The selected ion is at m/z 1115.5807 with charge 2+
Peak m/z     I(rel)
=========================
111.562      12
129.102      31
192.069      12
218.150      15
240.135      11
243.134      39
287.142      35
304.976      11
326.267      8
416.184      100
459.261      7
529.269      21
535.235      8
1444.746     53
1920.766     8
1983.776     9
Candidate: [Acetyl]-MIEIEKPKIETVEISDDAK
How sure: fairly high
Competing matches: n/a
Formula: C97H164N22O35S; Theoretical neutral mass: 2229.1450 Da; Precursor error: +0.8 ppm; Taxon: Bacillus subtilis; Precursor neutral mass: 2229.147 Da
Interpreted peaks: y2 (218.150); y5 (535.235); y13 (1444.746); b2 (287.142); b3 (416.184); b4 (529.269); y1-H2O (129.102); internal IE (243.134)

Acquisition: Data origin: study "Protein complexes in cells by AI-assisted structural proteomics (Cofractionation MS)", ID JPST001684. Derived from Bacillus subtilis subsp. subtilis str. 168. Sample conditions: strain: 168. For digestion, trypsin was used. MS used: Q Exactive.